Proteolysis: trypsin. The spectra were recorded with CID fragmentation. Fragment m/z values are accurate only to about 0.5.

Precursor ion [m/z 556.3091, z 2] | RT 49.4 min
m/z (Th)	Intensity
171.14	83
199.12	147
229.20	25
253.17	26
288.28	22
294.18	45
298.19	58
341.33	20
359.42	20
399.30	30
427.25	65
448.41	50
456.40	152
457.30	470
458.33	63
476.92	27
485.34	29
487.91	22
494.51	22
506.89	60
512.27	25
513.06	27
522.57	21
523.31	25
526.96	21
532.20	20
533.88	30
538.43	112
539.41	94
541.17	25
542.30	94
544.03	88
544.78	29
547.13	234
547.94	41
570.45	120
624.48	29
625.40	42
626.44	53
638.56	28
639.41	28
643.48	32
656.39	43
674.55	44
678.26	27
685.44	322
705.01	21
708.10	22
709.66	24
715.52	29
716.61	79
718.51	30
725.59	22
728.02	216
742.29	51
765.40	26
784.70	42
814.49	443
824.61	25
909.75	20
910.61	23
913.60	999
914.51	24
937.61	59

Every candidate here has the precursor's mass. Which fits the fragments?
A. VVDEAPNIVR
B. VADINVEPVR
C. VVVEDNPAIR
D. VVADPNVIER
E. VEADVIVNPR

VVVEDNPAIR, labeled C. Looking at matched b and y ions, we get 7 for A, 5 for B, 16 for C, 5 for D and 4 for E.

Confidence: 99%
Peak annotations:
171.14,a(2)
199.12,b(2)
288.28,y(2)
341.33,y(3)-H2O
359.42,y(3)
399.30,a(4)
427.25,b(4)
456.40,y(4)
457.30,y(8)++
506.89,y(9)++
542.30,b(5)
547.13,prec-H2O++
570.45,y(5)
656.39,b(6)
685.44,y(6)
814.49,y(7)
824.61,b(8)
913.60,y(8)
914.51,y(8) iso1
937.61,b(9)